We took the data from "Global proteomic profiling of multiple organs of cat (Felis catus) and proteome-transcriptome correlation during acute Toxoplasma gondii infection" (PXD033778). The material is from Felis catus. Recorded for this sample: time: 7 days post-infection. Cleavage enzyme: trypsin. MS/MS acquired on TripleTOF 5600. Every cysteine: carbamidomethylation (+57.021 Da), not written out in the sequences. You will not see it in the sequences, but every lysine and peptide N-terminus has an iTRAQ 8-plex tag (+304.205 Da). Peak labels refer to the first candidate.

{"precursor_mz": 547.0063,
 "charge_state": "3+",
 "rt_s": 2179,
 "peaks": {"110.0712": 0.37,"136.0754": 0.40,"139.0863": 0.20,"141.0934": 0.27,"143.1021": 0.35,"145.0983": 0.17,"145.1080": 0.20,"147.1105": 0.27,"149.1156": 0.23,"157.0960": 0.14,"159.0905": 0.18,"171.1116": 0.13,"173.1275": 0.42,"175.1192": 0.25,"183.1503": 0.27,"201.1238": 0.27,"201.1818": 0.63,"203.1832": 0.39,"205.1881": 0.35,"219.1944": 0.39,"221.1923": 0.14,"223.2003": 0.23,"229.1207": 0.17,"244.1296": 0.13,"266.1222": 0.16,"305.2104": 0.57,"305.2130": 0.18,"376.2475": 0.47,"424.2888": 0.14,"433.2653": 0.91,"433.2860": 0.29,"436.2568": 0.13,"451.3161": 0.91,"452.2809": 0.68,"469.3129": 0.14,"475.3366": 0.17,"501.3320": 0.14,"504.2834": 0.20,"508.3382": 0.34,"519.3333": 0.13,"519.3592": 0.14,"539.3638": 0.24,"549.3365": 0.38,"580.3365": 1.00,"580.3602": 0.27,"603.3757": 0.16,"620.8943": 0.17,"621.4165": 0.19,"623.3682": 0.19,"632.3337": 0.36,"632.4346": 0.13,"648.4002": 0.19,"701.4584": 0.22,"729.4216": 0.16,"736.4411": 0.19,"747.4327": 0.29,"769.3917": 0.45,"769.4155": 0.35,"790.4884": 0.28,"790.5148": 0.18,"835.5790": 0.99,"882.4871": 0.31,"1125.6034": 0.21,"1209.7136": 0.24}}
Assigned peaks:
| m/z | ion |
|---|---|
| 451.3161 | y1 +K |
| 621.4165 | y3 +GL |
| 736.4411 | y4 +D |
| 452.2809 | b1 +F |
| 580.3365 | b2 +Q |
| 790.4884 | b4 +PL |
| 424.2888 | a1 |
| 305.2104 | intact tag |
Putative peptide: FQPLLDGLK (99%)
Modifications: only the fixed ones
Theoretical neutral mass: 1637.9966 Da
Cleavages seen: 6 of 8
Organism: Felis catus
Residues the ladder does not order: P3-L4, G7-L8